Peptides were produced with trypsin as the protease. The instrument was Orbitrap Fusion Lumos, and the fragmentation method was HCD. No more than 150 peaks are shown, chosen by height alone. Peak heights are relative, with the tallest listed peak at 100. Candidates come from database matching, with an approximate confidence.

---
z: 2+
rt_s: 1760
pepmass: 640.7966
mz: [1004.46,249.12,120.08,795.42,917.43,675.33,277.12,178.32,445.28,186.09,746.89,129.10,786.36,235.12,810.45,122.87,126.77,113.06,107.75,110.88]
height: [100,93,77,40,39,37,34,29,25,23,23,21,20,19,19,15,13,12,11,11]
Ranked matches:
  FESNQDDNALK - fairly high
Chemical formula: C53H81N15O22
Precursor error: +8.3 ppm
Intensity explained: 68%
Identified fragments: 120.08 is Imm-F | 129.10 is y1-H2O | 249.12 is a2 | 277.12 is b2 | 445.28 is y4 | 675.33 is y6 | 786.36 is y7-NH3 | 917.43 is y8 | 1004.46 is y9